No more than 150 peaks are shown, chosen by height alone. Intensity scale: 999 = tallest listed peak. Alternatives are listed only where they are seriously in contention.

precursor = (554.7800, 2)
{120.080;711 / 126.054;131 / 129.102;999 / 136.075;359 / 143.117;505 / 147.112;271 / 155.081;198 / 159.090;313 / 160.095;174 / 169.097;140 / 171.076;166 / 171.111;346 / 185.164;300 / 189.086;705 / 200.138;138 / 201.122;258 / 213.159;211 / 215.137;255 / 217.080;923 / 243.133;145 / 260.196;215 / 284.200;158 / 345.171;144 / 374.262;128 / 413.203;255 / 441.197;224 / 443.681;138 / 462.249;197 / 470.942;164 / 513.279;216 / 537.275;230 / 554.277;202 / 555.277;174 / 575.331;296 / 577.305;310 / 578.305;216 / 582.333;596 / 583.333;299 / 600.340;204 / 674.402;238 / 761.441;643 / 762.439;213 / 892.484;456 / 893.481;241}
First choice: SEMSVLSDLK
Estimated confidence: 99%
Molecular formula: C46H81N11O18S
Precursor error: -2.5 ppm
Bond coverage: 7 of 9
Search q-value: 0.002
Protein's organism: Caenorhabditis elegans
Residues whose order the peaks leave open: S1-E2, S7-D8
What each peak is: 129.102 = y1-H2O, 147.112 = y1, 189.086 = a2, 217.080 = b2, 260.196 = y2, 462.249 = y4, 575.331 = y5, 674.402 = y6, 761.441 = y7, 762.439 = y7 13C, 892.484 = y8, 893.481 = y8 13C

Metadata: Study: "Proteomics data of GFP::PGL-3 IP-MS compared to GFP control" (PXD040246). The biological material was derived from Caenorhabditis elegans. Conditions of this sample: material: embryos; treatment: heat stress (26 °C); extract: GFP-Trap immunoprecipitation. The proteins were cleaved with trypsin. Fragmentation: HCD; instrument: Orbitrap Exploris 480.